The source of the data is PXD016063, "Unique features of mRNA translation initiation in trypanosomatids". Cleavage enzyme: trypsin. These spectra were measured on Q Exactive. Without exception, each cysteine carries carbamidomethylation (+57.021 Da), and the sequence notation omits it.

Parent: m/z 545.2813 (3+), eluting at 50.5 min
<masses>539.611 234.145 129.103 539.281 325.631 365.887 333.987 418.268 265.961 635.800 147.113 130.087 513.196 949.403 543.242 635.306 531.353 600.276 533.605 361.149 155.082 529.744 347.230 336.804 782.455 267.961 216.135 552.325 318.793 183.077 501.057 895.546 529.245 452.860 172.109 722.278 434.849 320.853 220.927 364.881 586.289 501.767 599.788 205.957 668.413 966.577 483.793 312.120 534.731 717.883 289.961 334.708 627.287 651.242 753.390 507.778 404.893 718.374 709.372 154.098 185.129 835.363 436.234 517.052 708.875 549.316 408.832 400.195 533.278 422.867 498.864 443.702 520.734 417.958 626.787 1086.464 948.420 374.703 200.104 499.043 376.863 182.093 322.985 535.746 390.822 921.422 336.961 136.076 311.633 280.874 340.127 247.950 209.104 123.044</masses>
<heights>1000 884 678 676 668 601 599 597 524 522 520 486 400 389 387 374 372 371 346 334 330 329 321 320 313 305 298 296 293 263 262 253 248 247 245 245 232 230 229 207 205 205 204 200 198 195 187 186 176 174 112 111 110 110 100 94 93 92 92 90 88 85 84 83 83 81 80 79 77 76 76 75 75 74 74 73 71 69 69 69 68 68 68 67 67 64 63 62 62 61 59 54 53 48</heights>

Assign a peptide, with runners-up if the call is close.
{"QAESDHAINHLAISK": "confident, 99%"}

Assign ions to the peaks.
y1-H2O (129.103); y1-NH3 (130.087); y1 (147.113); a2 (172.109); b2-H2O (182.093); b2-NH3 (183.077); internal-AI (185.129); b2 (200.104); internal-HA (209.104); y2-H2O (216.135); y2 (234.145); b3-NH3 (312.120); b6-H2O^2 (325.631); y6^2 (334.708); internal-SDH (340.127); y3 (347.230); b7-H2O^2 (361.149); y4 (418.268); internal-HAIN (436.234); y9^2 (483.793); b5-H2O (513.196); y5 (531.353); precursor-H2O^3 (539.281); precursor-NH3^3 (539.611); b10-H2O^2 (543.242); y10^2 (552.325); b11-H2O^2 (599.788); b11-NH3^2 (600.276); b12-H2O^2 (635.306); b12-NH3^2 (635.800); b6-NH3 (651.242); y6 (668.413); y13-H2O^2 (708.875); y13-H2O^2+i (709.372); b7-NH3 (722.278); y14^2 (753.390); y7 (782.455); b8-NH3 (835.363); y8 (895.546); b9-H2O (948.420); b9-NH3 (949.403); y9 (966.577); b10-NH3 (1086.464)

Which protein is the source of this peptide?
40S ribosomal protein S21, putative (Tc00.1047053510101.430, Q4E3L9, Trypanosoma cruzi), residues 66 to 80 (not unique: other genes encoding it, 3).

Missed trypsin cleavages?
No site was missed.

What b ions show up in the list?
b2.